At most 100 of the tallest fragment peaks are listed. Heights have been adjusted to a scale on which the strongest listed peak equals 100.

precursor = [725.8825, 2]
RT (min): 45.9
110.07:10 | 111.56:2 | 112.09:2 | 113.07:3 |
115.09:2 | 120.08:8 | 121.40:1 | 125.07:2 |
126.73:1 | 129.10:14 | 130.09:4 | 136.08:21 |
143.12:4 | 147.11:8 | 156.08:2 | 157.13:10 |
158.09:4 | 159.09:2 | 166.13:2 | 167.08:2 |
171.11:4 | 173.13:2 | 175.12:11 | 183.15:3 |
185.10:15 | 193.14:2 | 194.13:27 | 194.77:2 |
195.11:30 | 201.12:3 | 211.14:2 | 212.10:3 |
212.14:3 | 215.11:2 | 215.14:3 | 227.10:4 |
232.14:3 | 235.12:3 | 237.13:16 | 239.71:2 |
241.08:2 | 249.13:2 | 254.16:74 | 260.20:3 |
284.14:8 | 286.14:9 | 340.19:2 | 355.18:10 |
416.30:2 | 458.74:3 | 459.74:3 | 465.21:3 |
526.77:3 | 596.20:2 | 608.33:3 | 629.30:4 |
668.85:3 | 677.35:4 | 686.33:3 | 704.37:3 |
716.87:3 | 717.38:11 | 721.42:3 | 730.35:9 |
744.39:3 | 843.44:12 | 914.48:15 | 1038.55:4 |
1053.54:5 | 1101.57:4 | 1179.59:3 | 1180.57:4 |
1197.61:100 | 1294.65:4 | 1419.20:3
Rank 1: PRPWALTFSYGR (99%)
Modified residues: none; Formula: C69H99N19O16; Monoisotopic mass: 1449.7517 Da; Explained intensity: 61%; Bond coverage: 8 of 11
Peak labels:
112.09,imm. R-NH3
120.08,imm. F
136.08,imm. Y
158.09,y1-NH3
159.09,imm. W
175.12,y1
215.11,y2-NH3
215.14,int LT
232.14,y2
237.13,b2-NH3
249.13,int TF
254.16,b2
284.14,int PW
355.18,int PWA
465.21,y4-NH3
608.33,b5
629.30,y5
668.85,y11-NH3++
677.35,y11++
716.87,prec-H2O++
717.38,prec-NH3++
721.42,b6
730.35,y6
843.44,y7
914.48,y8
1038.55,b9-H2O
1179.59,y10-H2O
1180.57,y10-NH3
1197.61,y10

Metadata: The origin of the sample is Homo sapiens. Peptides were fragmented with HCD.